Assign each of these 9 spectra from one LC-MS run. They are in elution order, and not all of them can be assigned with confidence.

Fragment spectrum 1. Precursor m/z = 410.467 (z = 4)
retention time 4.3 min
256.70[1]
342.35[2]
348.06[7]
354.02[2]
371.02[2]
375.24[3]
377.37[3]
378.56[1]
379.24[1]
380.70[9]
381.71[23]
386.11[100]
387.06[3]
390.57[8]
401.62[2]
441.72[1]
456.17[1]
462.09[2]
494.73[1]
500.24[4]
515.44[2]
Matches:
1. [+229.1629]-RGS[+79.9663]GK[+229.1629]DSHTR [medium, 75%]
2. [+229.1629]-RGSGK[+229.1629]DS[+79.9663]HTR [very low, 5%]
Protein match: Myelin basic protein (Mbp, P04370)
What each peak is (best match):
ion	m/z
b6^3	380.70
precursor-H3PO4^4	386.11
y4	500.24
y7^2	515.44

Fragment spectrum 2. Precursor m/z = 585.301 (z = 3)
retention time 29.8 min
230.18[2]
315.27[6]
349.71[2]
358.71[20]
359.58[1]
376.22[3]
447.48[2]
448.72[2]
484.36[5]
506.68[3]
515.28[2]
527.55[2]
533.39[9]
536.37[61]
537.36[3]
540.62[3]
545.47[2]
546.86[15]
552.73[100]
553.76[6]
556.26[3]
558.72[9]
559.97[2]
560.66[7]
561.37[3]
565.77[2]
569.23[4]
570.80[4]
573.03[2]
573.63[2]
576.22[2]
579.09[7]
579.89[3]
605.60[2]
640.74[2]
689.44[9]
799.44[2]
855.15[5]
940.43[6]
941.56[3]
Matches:
1. [+229.1629]-GSGEEPAT[+79.9663]PSRK[+229.1629] [fairly high, 95%]
Protein match: Ran GTPase-activating protein 1 (Rangap1, P46061) | Residues whose order the peaks leave open: G1-E5, P6-T8, P9-R11
What each peak is:
ion	m/z
y4^2	358.71
y1	376.22
y7^2	533.39
precursor-H3PO4^3	552.73
b5	689.44
b8-H3PO4	940.43
b8-H3PO4 M+1	941.56

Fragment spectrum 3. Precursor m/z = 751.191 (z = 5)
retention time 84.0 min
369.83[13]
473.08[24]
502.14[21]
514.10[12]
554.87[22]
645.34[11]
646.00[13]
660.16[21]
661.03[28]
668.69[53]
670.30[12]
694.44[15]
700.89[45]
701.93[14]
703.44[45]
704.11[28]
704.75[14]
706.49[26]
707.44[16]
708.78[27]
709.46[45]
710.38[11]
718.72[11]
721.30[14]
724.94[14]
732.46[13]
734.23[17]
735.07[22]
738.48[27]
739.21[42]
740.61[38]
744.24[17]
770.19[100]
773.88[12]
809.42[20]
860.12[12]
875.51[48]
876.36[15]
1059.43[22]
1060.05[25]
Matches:
1. [+229.1629]-EHANIDAQSGSQAPNPSTTISPGK[+229.1629]S[+79.9663]PPPAK[+229.1629] [low, 50%]
2. [+229.1629]-EHANIDAQSGSQAPNPSTTIS[+79.9663]PGK[+229.1629]SPPPAK[+229.1629] [very low, 35%]
Protein match: NAD-dependent protein deacetylase sirtuin-2 (Sirt2, Q8VDQ8)
What each peak is (best match):
ion	m/z
y5^2	369.83
b8^2	554.87
y15^3	668.69
b11^2	670.30
y10-H3PO4^2	703.44
y5	738.48
y17^3	739.21
b13^2	770.19
b15^2	875.51
y16^2 or b19-H2O^2	1059.43

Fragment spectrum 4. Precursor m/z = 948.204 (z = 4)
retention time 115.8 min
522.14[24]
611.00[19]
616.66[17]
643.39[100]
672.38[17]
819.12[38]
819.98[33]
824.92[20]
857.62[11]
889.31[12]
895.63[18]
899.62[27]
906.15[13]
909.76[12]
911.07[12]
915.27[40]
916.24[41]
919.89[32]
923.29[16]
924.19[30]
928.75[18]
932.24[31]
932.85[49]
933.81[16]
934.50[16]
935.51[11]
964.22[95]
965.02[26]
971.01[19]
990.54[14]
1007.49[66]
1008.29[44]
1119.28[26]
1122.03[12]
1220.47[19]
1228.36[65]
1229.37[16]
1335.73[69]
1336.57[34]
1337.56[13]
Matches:
1. [+229.1629]-GGSLGC[+57.0215]QTETDPDTQSPPYMGATS[+79.9663]PPK[+229.1629]DK[+229.1629] [low, 60%]
2. [+229.1629]-GGSLGC[+57.0215]QTETDPDTQSPPY[+79.9663]MGATSPPK[+229.1629]DK[+229.1629] [very low, 20%]
3. [+229.1629]-GGSLGC[+57.0215]QTETDPDTQSPPYMGAT[+79.9663]SPPK[+229.1629]DK[+229.1629] [very low, 5%]
Protein match: Protein piccolo (Pclo, Q9QYX7)
What each peak is (best match):
ion	m/z
y18^3	819.12
b14^2	824.92
y19^3	857.62
b7	889.31
y13-H3PO4^2 or y12^2	915.27
b16-H2O^2	923.29
b16^2	932.85
y13^2	964.22
b8	990.54
y14^2	1007.49
b9	1119.28
y16^2	1122.03
b10	1220.47
y18^2	1228.36
b11 or y20^2	1335.73

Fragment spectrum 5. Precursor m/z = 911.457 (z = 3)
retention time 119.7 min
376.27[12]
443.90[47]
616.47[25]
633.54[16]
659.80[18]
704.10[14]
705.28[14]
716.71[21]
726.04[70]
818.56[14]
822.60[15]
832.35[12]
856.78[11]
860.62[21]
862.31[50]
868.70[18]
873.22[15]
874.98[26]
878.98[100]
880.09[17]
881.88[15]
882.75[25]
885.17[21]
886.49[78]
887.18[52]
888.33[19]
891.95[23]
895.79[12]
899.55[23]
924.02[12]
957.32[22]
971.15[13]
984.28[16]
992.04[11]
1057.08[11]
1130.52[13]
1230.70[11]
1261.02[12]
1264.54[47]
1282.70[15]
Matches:
1. [+229.1629]-SQGGGDSVS[+79.9663]PTPPEGLAPGVEAGK[+229.1629] [medium, 75%]
2. [+229.1629]-SQGGGDS[+79.9663]VSPTPPEGLAPGVEAGK[+229.1629] [very low, 5%]
3. [+229.1629]-SQGGGDSVSPT[+79.9663]PPEGLAPGVEAGK[+229.1629] [very low, 5%]
Protein match: Active breakpoint cluster region-related protein (Abr, Q5SSL4)
What each peak is (best match):
ion	m/z
y1	376.27
y7^2	443.90
b5	616.47
y4	633.54
y13^2	726.04
b7	818.56
b15^2	832.35
y7-H2O	868.70
b17-H3PO4^2	874.98
precursor-H3PO4^3	878.98
y7	886.49
b8-H2O or y16-H2O^2	899.55
b17^2	924.02
b19-H2O^2	992.04
b23-H3PO4^2	1130.52
b11	1282.70

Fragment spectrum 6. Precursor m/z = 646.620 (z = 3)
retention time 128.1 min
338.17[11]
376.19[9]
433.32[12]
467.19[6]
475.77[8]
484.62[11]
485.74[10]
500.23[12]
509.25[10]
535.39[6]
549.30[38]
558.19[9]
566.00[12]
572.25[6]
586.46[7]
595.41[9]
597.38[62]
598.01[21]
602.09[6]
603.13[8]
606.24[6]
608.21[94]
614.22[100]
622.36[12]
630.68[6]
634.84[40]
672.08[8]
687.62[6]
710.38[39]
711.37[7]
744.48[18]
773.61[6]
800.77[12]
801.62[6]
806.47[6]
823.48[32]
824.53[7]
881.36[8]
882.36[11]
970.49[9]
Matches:
1. [+229.1629]-GSES[+79.9663]PNSFLDQEYR [medium, 75%]
2. [+229.1629]-GS[+79.9663]ESPNSFLDQEYR [very low, 25%]
Protein match: Connector enhancer of kinase suppressor of ras 2 (Cnksr2, Q80YA9)
What each peak is (best match):
ion	m/z
y2	338.17
y3	467.19
b7-H2O^2	475.77
b7^2	484.62
b8-H3PO4^2	509.25
b8-H2O^2	549.30
b8^2	558.19
b9-H3PO4^2	566.00
b4-H3PO4	572.25
y9^2	586.46
y4	595.41
precursor-H3PO4^3	614.22
y10^2	634.84
b11-H3PO4^2	687.62
y5	710.38
y5 M+1	711.37
b12^2	800.77
y6-NH3	806.47
y6	823.48
y6 M+1	824.53
b6	881.36
b13^2	882.36
y7	970.49

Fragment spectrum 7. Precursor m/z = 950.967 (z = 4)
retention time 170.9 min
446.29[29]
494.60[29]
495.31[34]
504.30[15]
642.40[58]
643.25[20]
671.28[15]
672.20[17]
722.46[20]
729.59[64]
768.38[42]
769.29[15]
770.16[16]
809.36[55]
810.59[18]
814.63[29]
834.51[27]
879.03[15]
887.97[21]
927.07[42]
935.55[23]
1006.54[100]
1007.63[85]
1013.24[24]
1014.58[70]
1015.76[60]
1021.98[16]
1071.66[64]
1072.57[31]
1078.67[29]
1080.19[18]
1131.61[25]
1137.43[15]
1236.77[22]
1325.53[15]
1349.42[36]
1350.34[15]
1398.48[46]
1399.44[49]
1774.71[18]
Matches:
1. [+229.1629]-SSPGLYTAPVQDSLQPTAVS[+79.9663]PTYSSDISPVSPSR [low, 55%]
2. [+229.1629]-SSPGLYTAPVQDSLQPTAVSPTYSSDIS[+79.9663]PVSPSR [very low, 15%]
3. [+229.1629]-SSPGLYTAPVQDSLQPTAVSPT[+79.9663]YSSDISPVSPSR [very low, 10%]
4. [+229.1629]-SSPGLYTAPVQDSLQPTAVSPTY[+79.9663]SSDISPVSPSR [very low, 5%]
What each peak is (best match):
ion	m/z
y4	446.29
y6	642.40
y6 M+1	643.25
y7	729.59
b6	834.51
b7	935.55
b8	1006.54
b18-H2O^2	1013.24
y19^2	1014.58
b18^2	1021.98
b19^2	1071.66
y20^2	1078.67
y11	1131.61
y26-H3PO4^2 or y25^2	1349.42
y26^2	1398.48

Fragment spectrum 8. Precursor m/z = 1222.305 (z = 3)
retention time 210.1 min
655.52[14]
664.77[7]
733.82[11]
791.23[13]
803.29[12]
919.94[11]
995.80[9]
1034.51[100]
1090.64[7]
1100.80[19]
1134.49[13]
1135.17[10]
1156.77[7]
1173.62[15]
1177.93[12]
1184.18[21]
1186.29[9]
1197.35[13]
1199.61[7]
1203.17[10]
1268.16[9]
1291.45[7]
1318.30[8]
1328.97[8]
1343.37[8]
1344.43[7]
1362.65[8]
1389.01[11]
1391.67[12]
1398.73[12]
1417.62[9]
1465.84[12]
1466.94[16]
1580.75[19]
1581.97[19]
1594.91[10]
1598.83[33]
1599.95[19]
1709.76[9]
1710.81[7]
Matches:
1. [+229.1629]-VAPLATTEDSLASIPFIDEPTS[+79.9663]PSIDLQAK[+229.1629] [fairly high, 85%]
Protein match: Rho GTPase-activating protein 23 (Arhgap23, Q69ZH9) | Residues whose order the peaks leave open: V1-T7, E8-A12, P15-I17, P20-T21, S22-I25, D26-K30
What each peak is:
ion	m/z
y5	803.29
y16^2	1034.51
y17^2	1090.64
b19^2 or y8	1100.80
y18^2	1134.49
b21^2	1199.61
y22-H2O^2	1318.30
y23^2	1391.67
b12	1398.73
y11	1465.84
b14-H2O	1580.75
y12	1594.91
b14	1598.83
b14 M+1	1599.95
y13	1709.76
y13 M+1	1710.81

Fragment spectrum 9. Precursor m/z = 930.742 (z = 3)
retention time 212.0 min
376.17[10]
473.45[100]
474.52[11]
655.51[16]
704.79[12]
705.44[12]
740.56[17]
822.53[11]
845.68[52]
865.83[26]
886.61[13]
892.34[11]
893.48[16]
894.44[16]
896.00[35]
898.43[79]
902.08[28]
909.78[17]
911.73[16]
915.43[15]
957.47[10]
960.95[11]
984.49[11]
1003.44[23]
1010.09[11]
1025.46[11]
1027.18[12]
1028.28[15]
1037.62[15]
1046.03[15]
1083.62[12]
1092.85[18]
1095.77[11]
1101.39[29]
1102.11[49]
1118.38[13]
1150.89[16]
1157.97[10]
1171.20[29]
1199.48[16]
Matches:
1. [+42.0106]-S[+79.9663]LQYGAEETPLAGS[+79.9663]YGAADSFPK[+229.1629] [low, 50%]
2. [+42.0106]-S[+79.9663]LQYGAEETPLAGSY[+79.9663]GAADSFPK[+229.1629] [very low, 15%]
3. [+42.0106]-SLQY[+79.9663]GAEETPLAGS[+79.9663]YGAADSFPK[+229.1629] [very low, 10%]
4. [+42.0106]-SLQYGAEET[+79.9663]PLAGS[+79.9663]YGAADSFPK[+229.1629] [very low, 5%]
Protein match: Ras-related GTP-binding protein C (Rragc, Q99K70)
What each peak is (best match):
ion	m/z
y1	376.17
y2	473.45
y2 M+1	474.52
y11^2	704.79
y12^2	740.56
y5	822.53
y14^2	845.68
y6	893.48
y15^2	896.00
precursor-H3PO4^3	898.43
y16-H3PO4^2	911.73
b9-H3PO4 or y8-H2O	1003.44
y17^2	1025.46
b9	1101.39

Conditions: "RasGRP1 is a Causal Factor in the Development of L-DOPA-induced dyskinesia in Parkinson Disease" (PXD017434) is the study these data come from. Biological source: Mus musculus. The study asks how striatal RasGRP1 contributes to L-DOPA-induced dyskinesia in a 6-hydroxydopamine lesioned mouse model of Parkinson disease. Striatum from wild type and RasGRP1 knockout mice treated with L-DOPA was analysed by TMT-labelled phosphoproteomics, with both genotypes multiplexed in each plex. The sample: material: striatum; treatment: L-DOPA; extract: phosphopeptide enrichment (Fe-NTA). The protease used was trypsin. Fragmentation by CID; spectra measured on Orbitrap Fusion. MS2 resolution: low (0.5 m/z tolerance).